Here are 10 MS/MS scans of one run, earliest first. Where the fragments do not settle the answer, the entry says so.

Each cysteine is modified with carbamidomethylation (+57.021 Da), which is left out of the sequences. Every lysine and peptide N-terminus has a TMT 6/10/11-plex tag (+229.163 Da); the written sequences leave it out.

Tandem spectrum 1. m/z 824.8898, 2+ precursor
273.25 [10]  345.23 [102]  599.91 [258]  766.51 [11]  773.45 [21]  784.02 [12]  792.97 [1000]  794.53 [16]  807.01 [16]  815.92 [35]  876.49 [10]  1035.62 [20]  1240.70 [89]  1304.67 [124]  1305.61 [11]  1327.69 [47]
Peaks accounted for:
- y6, 876.49
- y10, 1304.67
- b1 +N[Deamidated], 345.23
- b5, 773.45
- b7 +YV, 1035.62
- b9 +YE, 1327.69
- precursor-H2O(2+), 815.92
- y10 iso1, 1305.61
Plausible peptides:
  N[Deamidated]AVEEYVYEM[Oxidation]R 0.80

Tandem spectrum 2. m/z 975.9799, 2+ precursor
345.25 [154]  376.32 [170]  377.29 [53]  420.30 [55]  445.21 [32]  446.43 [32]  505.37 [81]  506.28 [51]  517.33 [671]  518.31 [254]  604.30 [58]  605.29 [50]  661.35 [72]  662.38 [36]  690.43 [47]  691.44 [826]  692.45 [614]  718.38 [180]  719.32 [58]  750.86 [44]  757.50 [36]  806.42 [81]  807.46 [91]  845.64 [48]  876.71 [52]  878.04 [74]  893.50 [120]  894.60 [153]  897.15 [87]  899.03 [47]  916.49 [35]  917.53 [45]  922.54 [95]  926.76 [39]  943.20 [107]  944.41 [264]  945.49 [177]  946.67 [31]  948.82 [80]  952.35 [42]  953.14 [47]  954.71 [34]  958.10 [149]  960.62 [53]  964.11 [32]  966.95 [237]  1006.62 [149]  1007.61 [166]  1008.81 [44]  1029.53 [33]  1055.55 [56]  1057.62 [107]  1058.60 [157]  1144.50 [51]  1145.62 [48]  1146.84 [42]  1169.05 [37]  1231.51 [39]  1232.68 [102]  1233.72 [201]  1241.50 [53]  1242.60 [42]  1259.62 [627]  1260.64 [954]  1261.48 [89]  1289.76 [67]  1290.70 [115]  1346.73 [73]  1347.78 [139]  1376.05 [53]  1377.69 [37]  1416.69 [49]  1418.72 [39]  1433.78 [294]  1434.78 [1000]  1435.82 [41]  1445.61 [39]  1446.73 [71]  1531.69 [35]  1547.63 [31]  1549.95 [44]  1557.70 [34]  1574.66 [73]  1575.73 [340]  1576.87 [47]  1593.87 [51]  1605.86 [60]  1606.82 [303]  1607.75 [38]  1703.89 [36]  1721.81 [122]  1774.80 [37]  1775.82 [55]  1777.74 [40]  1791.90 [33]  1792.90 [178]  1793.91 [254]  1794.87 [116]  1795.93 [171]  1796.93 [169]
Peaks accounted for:
- y1 +K, 376.32
- y2 +E, 505.37
- y3 +W, 691.44
- y4 +D, 806.42
- y5 +S, 893.50
- y6 +L, 1006.62
- y8 +PE, 1232.68
- y9 +G, 1289.76
- y10 +G, 1346.73
- y11 +S, 1433.78
- y13 +GD, 1605.86
- b1 +D, 345.25
- b3 +GD, 517.33
- b4 +S, 604.30
- b5 +G, 661.35
- b6 +G, 718.38
- b8 +PE, 944.41
- b9 +L, 1057.62
- b10 +S, 1144.50
- b11 +D, 1259.62
- b12 +W, 1445.61
- b13 +E, 1574.66
- y11-NH3, 1416.69
- y12-NH3, 1531.69
- b11-H2O, 1241.50
- a6, 690.43
- a8, 916.49
- a9, 1029.53
- y1 iso1, 377.29
- b3 iso1, 518.31
- b5 iso1, 662.38
- b6 iso1, 719.32
- b8 iso1, 945.49
- b11-H2O iso1, 1242.60
Plausible peptides:
  DGDSGGPELSDWEK selected as M+1 0.99

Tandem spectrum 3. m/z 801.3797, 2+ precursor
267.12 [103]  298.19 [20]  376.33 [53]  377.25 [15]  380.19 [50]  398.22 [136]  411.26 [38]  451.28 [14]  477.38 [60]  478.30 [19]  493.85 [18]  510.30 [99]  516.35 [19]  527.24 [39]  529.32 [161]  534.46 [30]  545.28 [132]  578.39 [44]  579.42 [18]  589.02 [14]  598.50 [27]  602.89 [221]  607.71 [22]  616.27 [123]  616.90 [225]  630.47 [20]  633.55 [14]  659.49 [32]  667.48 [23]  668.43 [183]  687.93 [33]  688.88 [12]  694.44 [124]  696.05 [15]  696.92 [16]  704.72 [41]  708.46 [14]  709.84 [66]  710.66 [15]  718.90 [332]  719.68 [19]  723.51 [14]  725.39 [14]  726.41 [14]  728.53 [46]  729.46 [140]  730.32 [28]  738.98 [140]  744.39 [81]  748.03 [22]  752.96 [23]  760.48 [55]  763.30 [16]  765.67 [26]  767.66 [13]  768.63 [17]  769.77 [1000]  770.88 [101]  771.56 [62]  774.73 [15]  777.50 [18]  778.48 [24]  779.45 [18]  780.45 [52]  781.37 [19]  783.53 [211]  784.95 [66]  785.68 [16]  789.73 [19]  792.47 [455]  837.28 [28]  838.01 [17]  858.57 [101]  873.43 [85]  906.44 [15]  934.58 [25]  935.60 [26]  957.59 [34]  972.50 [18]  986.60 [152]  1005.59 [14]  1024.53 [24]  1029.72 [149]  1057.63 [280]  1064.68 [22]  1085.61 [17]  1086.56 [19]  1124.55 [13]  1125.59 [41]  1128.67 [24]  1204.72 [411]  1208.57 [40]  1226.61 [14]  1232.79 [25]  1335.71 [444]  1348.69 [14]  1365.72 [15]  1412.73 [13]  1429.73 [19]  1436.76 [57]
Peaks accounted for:
- y2 +TM[Oxidation], 267.12
- y3 +M, 398.22
- y4 +F, 545.28
- y5 +A, 616.27
- y6 +Q, 744.39
- y7 +E, 873.43
- b4, 630.47
- b5 +V, 729.46
- b6 +E, 858.57
- b7 +Q, 986.60
- b8 +A, 1057.63
- b9 +F, 1204.72
- b10 +M, 1335.71
- b11 +T, 1436.76
- y3-H2O, 380.19
- y4-H2O, 527.24
- a8, 1029.72
- precursor-H2O(2+), 792.47
- b5 iso1, 730.32
Plausible peptides:
  NATNVEQAFMTM[Oxidation] 0.99

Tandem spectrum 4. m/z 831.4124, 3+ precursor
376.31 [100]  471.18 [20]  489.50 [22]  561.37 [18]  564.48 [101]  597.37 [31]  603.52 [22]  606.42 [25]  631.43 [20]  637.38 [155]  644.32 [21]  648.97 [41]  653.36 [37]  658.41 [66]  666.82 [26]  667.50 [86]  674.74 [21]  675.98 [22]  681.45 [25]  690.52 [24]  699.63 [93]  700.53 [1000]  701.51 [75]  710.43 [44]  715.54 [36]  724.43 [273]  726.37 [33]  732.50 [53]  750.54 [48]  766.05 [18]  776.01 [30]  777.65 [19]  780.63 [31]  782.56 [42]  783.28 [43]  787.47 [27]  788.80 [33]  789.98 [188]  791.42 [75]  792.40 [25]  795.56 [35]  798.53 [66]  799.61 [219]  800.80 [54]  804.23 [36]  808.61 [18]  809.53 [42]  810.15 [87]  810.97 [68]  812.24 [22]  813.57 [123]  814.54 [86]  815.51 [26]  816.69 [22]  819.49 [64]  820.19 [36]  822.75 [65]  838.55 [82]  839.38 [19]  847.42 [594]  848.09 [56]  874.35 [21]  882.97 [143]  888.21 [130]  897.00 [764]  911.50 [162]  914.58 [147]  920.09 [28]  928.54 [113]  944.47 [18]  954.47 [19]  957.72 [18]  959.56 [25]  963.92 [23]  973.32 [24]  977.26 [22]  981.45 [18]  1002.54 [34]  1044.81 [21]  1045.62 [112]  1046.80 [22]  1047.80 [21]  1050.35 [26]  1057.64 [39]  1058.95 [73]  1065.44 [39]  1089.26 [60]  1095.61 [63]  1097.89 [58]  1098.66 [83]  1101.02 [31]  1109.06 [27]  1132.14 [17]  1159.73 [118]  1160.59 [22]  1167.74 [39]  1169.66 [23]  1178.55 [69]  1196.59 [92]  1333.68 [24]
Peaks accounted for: none
Plausible peptides: unknown

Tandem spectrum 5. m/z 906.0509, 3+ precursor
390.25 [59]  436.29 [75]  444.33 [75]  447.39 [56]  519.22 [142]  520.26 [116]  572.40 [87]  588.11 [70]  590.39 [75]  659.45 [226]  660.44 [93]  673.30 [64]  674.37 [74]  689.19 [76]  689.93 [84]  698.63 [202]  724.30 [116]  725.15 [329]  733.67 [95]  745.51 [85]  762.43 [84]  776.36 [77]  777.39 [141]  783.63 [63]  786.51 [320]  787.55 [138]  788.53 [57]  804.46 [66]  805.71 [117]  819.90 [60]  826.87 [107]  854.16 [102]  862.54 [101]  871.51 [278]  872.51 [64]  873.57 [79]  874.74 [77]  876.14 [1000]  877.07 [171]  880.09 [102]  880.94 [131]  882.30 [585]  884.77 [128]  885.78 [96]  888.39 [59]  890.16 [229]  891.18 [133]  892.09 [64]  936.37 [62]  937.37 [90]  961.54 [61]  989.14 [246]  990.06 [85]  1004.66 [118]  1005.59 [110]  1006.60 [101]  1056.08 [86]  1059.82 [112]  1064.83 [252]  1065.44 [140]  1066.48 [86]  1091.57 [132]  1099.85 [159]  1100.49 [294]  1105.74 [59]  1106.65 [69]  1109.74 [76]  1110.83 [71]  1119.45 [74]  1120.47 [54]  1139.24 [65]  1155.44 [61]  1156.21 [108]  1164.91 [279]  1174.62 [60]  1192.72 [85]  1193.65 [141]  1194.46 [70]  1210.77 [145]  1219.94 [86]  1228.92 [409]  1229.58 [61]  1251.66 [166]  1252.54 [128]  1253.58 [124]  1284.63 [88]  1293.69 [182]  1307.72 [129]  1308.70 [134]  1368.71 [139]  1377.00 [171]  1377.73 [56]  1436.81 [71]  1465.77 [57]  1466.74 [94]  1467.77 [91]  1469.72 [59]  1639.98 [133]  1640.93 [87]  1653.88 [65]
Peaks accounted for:
- y4, 390.25
- y5 +E, 519.22
- y6 +A, 590.39
- y8 +DA, 776.36
- y9 +C, 936.37
- y10 +E, 1065.44
- y12 +GE, 1251.66
- b3 +DNL, 572.40
- b4 +T, 673.30
- b5 +L, 786.51
- b6 +W[Dioxidation], 1004.66
- b7 +T, 1105.74
- b9 +SD, 1307.72
- b11 +SA, 1465.77
- b11(2+), 733.67
- b13(2+) +GE, 826.87
- b18(2+), 1099.85
- b8-H2O, 1174.62
- b10-NH3, 1377.73
- b14-H2O(2+), 882.30
- b8 or b20(2+), 1192.72
- b5 iso1, 787.55
- y10 iso1, 1066.48
- y12 iso1, 1252.54
Plausible peptides:
  DNLTLW[Dioxidation]TSDSAGEECDAAEGAEN 0.40

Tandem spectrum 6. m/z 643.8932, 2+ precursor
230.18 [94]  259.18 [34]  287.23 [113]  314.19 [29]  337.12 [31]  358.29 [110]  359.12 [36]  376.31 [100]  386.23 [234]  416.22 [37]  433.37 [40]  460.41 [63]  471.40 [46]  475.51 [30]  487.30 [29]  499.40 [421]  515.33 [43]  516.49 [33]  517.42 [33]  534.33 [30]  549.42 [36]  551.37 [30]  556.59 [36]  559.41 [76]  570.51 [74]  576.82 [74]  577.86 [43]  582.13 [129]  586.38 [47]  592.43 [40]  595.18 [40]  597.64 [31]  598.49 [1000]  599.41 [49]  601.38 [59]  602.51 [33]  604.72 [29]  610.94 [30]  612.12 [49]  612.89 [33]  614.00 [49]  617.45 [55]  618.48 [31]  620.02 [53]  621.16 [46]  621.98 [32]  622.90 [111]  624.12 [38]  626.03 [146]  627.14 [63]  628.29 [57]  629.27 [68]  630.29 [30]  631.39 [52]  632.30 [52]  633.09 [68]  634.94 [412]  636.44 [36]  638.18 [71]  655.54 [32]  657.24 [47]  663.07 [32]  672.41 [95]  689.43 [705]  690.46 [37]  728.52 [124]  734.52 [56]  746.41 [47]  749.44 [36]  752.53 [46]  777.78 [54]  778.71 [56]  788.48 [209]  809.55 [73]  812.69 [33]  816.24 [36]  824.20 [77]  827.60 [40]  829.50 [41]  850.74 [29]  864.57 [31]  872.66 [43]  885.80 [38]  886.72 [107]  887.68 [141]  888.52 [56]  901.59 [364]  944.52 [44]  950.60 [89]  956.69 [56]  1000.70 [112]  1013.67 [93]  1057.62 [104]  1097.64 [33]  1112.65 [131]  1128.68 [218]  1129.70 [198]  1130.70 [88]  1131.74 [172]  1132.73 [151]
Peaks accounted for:
- y6, 592.43
- y7 +P, 689.43
- y8 +V, 788.48
- y9 +L, 901.59
- y10 +V, 1000.70
- b1 +G, 287.23
- b2 +V, 386.23
- b3 +L, 499.40
- b4 +V, 598.49
- b6 +PG, 752.53
- b7 +G, 809.55
- b8 +F, 956.69
- b9 +G, 1013.67
- b10 +V, 1112.65
- y3-NH3, 314.19
- y7-NH3, 672.41
- b6-H2O, 734.52
- a2, 358.29
- a3, 471.40
- a4, 570.51
- precursor-H2O(2+), 634.94
- b4 iso1, 599.41
- y7 iso1, 690.46
Plausible peptides:
  GVLVPGGFGVR 0.99

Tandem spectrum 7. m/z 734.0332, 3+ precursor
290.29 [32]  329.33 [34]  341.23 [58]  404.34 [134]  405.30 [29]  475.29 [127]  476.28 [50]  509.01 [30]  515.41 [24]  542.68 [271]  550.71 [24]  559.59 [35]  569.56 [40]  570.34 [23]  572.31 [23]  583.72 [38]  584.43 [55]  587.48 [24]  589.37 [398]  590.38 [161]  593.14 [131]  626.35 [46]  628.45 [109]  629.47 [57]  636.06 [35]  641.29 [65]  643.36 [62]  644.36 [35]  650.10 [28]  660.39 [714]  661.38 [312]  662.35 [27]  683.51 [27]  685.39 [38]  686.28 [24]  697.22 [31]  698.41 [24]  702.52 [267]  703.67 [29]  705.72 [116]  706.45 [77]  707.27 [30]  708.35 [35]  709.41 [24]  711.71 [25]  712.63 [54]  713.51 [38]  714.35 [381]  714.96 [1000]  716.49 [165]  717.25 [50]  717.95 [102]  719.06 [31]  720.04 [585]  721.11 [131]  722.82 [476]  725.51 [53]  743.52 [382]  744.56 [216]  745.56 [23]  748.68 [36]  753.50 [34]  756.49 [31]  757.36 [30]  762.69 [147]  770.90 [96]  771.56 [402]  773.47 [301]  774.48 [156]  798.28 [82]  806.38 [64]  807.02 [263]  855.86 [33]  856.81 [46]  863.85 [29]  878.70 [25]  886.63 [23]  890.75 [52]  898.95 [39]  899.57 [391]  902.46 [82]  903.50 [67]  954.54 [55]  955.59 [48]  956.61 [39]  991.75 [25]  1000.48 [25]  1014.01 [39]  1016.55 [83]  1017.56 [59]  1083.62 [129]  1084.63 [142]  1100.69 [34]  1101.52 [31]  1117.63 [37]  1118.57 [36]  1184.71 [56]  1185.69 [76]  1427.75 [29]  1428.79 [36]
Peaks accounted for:
- y2 +S[Formyl]R, 290.29
- y3 +N, 404.34
- y4 +A, 475.29
- y5 +N, 589.37
- y6 +A, 660.39
- y7 +I, 773.47
- y8 +E, 902.46
- y9 +N, 1016.55
- y9(2+), 509.01
- y10 +T, 1117.63
- b1 +V, 329.33
- b2 +W, 515.41
- b3 +L, 628.45
- b4 +D, 743.52
- b6 +PN, 954.54
- b7 +E, 1083.62
- b8 +T, 1184.71
- b8(2+), 593.14
- b10 +NE, 1427.75
- b10(2+), 714.35
- b11(2+) +I, 770.90
- y5-NH3, 572.31
- y6-NH3, 643.36
- b4-H2O, 725.51
- y3 iso1, 405.30
- y4 iso1, 476.28
- y5 iso1, 590.38
- b3 iso1, 629.47
- y6 iso1, 661.38
- b4 iso1, 744.56
- y7 iso1, 774.48
- y9 iso1, 1017.56
Plausible peptides:
  VWLDPNETNEIANANS[Formyl]R 0.85

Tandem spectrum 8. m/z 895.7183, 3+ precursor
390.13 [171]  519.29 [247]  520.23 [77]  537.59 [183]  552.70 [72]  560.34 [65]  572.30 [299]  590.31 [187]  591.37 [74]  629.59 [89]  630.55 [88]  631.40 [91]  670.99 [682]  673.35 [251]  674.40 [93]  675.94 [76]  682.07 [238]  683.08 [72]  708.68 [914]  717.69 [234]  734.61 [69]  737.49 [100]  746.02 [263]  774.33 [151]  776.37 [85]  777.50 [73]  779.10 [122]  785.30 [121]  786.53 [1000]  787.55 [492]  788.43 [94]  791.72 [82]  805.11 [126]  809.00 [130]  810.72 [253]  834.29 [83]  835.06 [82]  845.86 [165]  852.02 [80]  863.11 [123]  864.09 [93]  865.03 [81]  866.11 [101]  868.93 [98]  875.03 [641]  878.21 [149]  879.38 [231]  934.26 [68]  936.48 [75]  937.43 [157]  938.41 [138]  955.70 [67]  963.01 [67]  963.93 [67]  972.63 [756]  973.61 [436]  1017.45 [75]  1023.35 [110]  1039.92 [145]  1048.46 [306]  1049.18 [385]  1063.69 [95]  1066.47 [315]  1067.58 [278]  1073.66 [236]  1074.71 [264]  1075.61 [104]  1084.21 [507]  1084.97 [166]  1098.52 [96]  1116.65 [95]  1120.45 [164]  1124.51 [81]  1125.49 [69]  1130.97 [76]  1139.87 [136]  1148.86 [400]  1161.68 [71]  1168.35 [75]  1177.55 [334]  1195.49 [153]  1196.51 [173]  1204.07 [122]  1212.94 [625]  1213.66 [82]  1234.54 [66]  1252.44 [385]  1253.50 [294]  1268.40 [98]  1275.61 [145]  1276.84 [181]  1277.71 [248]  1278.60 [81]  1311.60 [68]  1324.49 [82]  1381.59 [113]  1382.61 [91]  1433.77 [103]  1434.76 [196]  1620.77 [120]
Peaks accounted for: none
Plausible peptides: unidentified

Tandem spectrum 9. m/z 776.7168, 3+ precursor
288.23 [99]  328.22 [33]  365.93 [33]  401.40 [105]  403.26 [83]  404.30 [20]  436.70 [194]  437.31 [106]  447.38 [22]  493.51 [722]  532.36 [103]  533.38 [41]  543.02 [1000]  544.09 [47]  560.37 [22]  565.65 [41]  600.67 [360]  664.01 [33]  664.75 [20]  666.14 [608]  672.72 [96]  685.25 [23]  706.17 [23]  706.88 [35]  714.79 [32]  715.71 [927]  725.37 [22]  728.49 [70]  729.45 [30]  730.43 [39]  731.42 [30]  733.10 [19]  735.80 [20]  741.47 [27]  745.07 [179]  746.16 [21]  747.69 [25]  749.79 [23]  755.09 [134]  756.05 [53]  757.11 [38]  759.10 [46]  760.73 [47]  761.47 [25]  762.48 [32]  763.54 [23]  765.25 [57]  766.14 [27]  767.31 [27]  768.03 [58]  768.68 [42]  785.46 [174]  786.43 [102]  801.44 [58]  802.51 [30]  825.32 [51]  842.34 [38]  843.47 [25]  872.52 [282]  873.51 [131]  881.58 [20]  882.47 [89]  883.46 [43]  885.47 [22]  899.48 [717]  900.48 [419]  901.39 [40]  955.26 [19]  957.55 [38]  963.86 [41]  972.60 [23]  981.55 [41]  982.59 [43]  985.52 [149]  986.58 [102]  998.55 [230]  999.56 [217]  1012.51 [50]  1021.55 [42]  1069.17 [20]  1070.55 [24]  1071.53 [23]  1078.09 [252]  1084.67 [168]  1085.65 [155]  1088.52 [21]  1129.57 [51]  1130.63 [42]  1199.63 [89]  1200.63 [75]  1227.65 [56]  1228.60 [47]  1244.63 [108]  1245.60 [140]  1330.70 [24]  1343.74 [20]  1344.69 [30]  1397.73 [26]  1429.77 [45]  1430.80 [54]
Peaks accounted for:
- y2 +LR, 288.23
- y3 +D, 403.26
- y4 +E, 532.36
- y7 +D[Dehydrated]GV, 785.46
- y8 +N, 899.48
- y9 +V, 998.55
- y10 +M, 1129.57
- y11 +D, 1244.63
- y12 +V, 1343.74
- y12(2+), 672.72
- b4, 730.43
- b5 +A, 801.44
- b5(2+), 401.40
- b6 +A, 872.52
- b7 +L, 985.52
- b7(2+), 493.51
- b8 +V, 1084.67
- b8(2+), 543.02
- b9 +D, 1199.63
- b9(2+), 600.67
- b10 +M, 1330.70
- b10(2+), 666.14
- b11 +V, 1429.77
- b11(2+), 715.71
- y8-NH3, 882.47
- y3 iso1, 404.30
- y4 iso1, 533.38
- y7 iso1, 786.43
- b5 iso1, 802.51
- b6 iso1, 873.51
- y8-NH3 iso1, 883.46
- y8 iso1, 900.48
- b7 iso1, 986.58
- y10 iso1, 1130.63
- b9 iso1, 1200.63
Plausible peptides:
  DQQEAALVDMVND[Dehydrated]GVEDLR 0.80

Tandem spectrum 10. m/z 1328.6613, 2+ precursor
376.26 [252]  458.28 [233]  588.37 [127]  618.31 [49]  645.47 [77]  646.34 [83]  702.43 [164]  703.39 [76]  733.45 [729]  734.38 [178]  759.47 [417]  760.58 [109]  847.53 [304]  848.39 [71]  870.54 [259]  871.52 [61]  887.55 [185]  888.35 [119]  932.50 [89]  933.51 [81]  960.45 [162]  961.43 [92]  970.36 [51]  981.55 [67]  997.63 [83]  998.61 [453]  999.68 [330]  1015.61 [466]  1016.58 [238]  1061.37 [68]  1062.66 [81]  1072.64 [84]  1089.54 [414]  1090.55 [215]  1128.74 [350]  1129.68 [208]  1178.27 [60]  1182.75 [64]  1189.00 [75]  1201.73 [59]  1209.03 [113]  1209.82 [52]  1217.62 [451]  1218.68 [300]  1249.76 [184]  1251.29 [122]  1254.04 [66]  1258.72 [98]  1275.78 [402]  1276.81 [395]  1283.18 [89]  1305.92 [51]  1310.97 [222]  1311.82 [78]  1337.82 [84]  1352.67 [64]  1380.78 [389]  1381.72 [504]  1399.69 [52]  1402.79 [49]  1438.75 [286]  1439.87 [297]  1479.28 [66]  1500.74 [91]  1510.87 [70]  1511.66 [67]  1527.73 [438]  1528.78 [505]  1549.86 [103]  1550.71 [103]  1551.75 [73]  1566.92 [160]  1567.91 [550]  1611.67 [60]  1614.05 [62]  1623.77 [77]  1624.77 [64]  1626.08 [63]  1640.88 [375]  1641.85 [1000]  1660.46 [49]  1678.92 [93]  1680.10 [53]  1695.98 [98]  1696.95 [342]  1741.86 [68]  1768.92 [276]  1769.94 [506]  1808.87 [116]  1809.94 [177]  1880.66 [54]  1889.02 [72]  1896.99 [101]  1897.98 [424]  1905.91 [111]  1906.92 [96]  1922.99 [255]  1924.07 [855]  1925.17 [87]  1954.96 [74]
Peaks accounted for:
- y1 +K, 376.26
- y3 +PD, 588.37
- y4 +G, 645.47
- y5 +G, 702.43
- y6 +G, 759.47
- y7 +Q, 887.55
- y8 +Q, 1015.61
- y9 +I, 1128.74
- y10 +F, 1275.78
- y11 +Y, 1438.75
- y12 +Q, 1566.92
- y13 +E, 1695.98
- y14 +L, 1808.87
- y15 +N, 1922.99
- b2 +ID, 458.28
- b3 +C, 618.31
- b4 +D, 733.45
- b5 +N, 847.53
- b6 +L, 960.45
- b7 +E, 1089.54
- b8 +Q, 1217.62
- b9 +Y, 1380.78
- b10 +F, 1527.73
- b11 +I, 1640.88
- b12 +Q, 1768.92
- b13 +Q, 1896.99
- y7-NH3, 870.54
- y8-H2O, 997.63
- y8-NH3, 998.61
- y10-NH3, 1258.72
- y12-NH3, 1549.86
- y13-NH3, 1678.92
- b7-NH3, 1072.64
- b10-NH3, 1510.87
- b11-NH3, 1623.77
- a6, 932.50
- a9, 1352.67
- y5 iso1, 703.39
- b4 iso1, 734.38
- y6 iso1, 760.58
- b5 iso1, 848.39
- y7-NH3 iso1, 871.52
- b6 iso1, 961.43
- y8-NH3 iso1, 999.68
- y8 iso1, 1016.58
- b7 iso1, 1090.55
- y9 iso1, 1129.68
- b8 iso1, 1218.68
- y10 iso1, 1276.81
- y11 iso1, 1439.87
- b10 iso1, 1528.78
- y12-NH3 iso1, 1550.71
- b11-NH3 iso1, 1624.77
- y13-NH3 iso1, 1680.10
Plausible peptides:
  IDCDNLEQYFIQQGGGPDK selected as M+1 0.98

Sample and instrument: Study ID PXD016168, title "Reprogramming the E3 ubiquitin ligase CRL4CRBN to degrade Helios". Material from Homo sapiens was analysed. Sample details: run type: fraction series; strain: Jurkat; material: cells; health: T-cell acute lymphoblastic leukemia cell line; time: 4 hours; tmt channels: vehicle (DMSO) x3, ALV1 1 µM, ALV2 1 µM; fraction: 14. The peptides come from proteins digested with trypsin. Measured on Orbitrap Fusion Lumos (CID). The fragment scans are low resolution (about ±0.5 m/z).